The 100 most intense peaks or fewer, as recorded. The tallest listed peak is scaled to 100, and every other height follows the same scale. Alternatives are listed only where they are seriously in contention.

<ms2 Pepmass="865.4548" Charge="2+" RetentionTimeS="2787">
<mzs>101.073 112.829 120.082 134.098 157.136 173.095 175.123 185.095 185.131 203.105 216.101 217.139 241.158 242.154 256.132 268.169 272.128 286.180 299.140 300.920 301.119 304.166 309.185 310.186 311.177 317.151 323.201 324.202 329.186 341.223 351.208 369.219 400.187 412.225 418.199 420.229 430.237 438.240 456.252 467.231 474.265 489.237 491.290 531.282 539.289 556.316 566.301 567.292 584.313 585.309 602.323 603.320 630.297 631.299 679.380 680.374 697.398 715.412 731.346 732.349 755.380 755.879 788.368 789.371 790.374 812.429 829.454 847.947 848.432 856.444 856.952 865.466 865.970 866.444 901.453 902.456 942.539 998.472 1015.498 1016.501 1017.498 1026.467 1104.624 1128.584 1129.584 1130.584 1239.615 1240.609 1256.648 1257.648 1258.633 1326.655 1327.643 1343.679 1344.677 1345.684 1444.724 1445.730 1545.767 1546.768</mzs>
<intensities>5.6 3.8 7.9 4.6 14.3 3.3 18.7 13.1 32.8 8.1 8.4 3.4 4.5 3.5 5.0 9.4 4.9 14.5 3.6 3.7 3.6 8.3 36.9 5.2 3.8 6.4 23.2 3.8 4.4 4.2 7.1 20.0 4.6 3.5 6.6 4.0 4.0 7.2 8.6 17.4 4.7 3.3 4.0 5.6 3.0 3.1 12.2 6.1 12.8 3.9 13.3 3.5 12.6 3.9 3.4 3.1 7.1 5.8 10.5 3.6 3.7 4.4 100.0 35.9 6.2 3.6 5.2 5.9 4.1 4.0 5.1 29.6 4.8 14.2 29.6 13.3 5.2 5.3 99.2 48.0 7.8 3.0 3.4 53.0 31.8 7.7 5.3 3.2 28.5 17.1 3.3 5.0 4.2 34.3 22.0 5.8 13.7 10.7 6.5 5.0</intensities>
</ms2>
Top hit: LATTSQINIGTYYER
Certainty: firm
Modified residues: none | Formula: C76H120N20O26 | Calculated monoisotopic mass: 1728.8683 Da | Share of listed intensity explained: 77% | Backbone bonds with an ion: 13 of 14 | Protein's organism: Carnobacterium divergens | Measured neutral mass: 1728.895 Da | Order taken from the database: L1-A2
Identified fragments:
175.123: y(1)
304.166: y(2)
467.231: y(3)
630.297: y(4)
731.346: y(5)
788.368: y(6)
901.453: y(7)
1015.498: y(8)
1128.584: y(9)
1256.648: y(10)
1343.679: y(11)
1444.724: y(12)
1545.767: y(13)
185.131: b(2)
286.180: b(3)
474.265: b(5)
602.323: b(6)
715.412: b(7)
829.454: b(8)
942.539: b(9)
998.472: y(8)-17
1239.615: y(10)-17
1326.655: y(11)-17
268.169: b(3)-18
369.219: b(4)-18
456.252: b(5)-18
584.313: b(6)-18
697.398: b(7)-18
812.429: b(8)-17
157.136: a(2)
856.444: prec-18(2+)
173.095: int. AT
185.095: int. TT-18
203.105: int. TT
216.101: int. SQ
242.154: int. QI
299.140: int. TSQ-18
311.177: int. SQI-18
317.151: int. TSQ
329.186: int. SQI
341.223: int. INI
418.199: int. TTSQ
430.237: int. TSQI
101.073: immonium Q
631.299: y(4) isotope
732.349: y(5) isotope
789.371: y(6) isotope
790.374: y(6) 2nd isotope
856.952: prec-18(2+) isotope
902.456: y(7) isotope
1016.501: y(8) isotope
1017.498: y(8) 2nd isotope
1129.584: y(9) isotope
1130.584: y(9) 2nd isotope
1240.609: y(10)-17 isotope
1257.648: y(10) isotope
1344.677: y(11) isotope
1345.684: y(11) 2nd isotope
1445.730: y(12) isotope
1546.768: y(13) isotope

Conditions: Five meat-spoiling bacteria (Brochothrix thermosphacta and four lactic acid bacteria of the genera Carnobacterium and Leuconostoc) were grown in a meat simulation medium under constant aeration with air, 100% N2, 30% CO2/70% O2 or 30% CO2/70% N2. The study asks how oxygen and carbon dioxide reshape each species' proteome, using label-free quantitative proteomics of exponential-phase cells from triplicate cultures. Conditions of this sample: material: bacterial cells; medium: meat simulation medium; time: exponential growth phase. The proteins had been digested by trypsin. Acquisition details: instrument Q Exactive HF-X, fragmentation HCD.